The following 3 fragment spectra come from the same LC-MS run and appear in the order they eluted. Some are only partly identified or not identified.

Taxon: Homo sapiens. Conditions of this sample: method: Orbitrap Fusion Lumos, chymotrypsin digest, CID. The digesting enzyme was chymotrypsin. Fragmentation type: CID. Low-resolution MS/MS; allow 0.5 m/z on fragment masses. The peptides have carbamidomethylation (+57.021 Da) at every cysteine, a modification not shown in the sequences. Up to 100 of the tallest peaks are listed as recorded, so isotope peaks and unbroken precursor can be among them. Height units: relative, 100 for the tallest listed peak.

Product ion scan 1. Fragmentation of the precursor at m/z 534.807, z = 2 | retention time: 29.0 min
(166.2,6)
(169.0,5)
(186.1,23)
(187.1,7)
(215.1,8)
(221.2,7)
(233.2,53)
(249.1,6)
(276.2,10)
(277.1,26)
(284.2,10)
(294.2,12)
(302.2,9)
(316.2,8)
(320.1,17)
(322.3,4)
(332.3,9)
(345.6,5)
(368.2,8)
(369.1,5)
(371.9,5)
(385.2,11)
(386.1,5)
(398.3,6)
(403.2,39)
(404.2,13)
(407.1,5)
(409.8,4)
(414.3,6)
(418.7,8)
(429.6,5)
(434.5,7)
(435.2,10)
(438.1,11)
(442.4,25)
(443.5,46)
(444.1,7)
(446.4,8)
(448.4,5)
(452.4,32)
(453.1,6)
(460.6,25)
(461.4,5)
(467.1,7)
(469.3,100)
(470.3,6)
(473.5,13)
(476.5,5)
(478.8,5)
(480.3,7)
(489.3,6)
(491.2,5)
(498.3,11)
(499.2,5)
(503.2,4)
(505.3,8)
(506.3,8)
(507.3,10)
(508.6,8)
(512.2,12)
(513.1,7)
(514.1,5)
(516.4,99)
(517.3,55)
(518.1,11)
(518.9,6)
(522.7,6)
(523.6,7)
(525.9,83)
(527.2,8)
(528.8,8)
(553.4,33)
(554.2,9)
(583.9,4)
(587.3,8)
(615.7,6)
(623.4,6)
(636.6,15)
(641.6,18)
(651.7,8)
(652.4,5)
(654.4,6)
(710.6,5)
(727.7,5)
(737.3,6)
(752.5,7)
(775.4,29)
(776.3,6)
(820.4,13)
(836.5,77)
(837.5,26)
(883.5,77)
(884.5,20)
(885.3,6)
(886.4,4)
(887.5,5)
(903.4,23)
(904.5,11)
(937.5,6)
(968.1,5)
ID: GQPKAAPSVTL, probability 95%
Peaks accounted for: 469.3 b10++; 516.4 y5; 525.9 parent-H2O++; 836.5 b9; 883.5 y9; 233.2 y2; 553.4 b6; 837.5 b9 13C; 442.4 y9++; 186.1 b2; 884.5 y9 13C; 554.2 b6 13C; 332.3 y3; 587.3 y6; 215.1 y2-H2O; 937.5 b10

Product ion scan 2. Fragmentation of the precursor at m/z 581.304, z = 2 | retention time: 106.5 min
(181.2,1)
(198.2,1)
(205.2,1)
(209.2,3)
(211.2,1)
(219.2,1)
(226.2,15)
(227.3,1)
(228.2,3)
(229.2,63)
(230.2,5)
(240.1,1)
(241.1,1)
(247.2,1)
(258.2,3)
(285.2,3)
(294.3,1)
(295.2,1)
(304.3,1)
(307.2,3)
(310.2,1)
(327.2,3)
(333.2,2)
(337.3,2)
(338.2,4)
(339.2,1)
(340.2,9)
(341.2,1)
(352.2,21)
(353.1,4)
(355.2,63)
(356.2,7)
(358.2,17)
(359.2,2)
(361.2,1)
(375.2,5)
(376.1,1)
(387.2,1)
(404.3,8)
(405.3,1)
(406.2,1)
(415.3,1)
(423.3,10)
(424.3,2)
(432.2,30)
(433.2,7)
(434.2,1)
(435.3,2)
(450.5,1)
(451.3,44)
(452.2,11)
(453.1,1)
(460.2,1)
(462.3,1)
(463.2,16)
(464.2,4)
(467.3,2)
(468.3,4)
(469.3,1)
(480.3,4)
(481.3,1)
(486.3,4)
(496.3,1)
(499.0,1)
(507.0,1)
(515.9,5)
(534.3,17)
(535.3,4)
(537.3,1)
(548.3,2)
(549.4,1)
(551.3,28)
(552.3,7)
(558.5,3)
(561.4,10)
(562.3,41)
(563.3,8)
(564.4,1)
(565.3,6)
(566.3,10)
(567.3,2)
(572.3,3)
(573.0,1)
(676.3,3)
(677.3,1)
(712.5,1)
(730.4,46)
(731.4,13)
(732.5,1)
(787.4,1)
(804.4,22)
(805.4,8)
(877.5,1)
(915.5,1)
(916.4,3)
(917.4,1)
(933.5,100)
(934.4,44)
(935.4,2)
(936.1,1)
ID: VQGFFPQEPL, probability 95%
Peaks accounted for: 933.5 b8; 229.2 y2; 730.4 y6; 562.3 b5-NH3; 432.2 b4; 551.3 a5; 804.4 b7; 358.2 y3; 731.4 y6 13C; 566.3 y5-NH3; 561.4 b5-H2O; 340.2 y3-H2O; 563.3 b5-NH3 13C; 805.4 b7 13C; 404.3 a4; 433.2 b4 13C; 565.3 y5-H2O; 468.3 y4-H2O; 486.3 y4; 572.3 parent-H2O++; 676.3 b6; 228.2 b2; 285.2 b3; 359.2 y3 13C; 567.3 y5-NH3 13C; 677.3 b6 13C

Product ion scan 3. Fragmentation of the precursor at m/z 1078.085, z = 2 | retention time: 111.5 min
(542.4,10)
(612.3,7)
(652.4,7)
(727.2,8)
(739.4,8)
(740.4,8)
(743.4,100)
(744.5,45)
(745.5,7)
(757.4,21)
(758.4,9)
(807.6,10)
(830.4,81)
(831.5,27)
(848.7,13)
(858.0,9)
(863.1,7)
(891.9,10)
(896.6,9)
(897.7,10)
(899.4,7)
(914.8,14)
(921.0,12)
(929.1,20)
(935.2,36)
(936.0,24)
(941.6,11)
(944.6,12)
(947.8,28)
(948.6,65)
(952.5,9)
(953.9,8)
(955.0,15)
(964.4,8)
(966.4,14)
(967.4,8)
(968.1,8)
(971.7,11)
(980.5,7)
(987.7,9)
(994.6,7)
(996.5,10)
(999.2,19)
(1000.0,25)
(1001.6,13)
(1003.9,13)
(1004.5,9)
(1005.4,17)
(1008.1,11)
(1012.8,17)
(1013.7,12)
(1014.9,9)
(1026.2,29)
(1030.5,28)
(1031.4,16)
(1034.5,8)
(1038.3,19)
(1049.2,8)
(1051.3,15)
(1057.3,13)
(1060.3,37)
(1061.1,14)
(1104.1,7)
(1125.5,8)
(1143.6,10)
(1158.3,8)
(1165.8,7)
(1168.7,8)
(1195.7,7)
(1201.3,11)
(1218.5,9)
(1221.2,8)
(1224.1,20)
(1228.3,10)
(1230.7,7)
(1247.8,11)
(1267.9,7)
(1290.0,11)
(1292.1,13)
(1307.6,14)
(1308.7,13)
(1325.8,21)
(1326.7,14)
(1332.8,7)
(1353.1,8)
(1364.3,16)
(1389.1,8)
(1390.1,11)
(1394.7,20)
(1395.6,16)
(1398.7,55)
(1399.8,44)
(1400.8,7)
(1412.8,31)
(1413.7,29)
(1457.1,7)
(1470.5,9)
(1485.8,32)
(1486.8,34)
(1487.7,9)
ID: no peptide assigned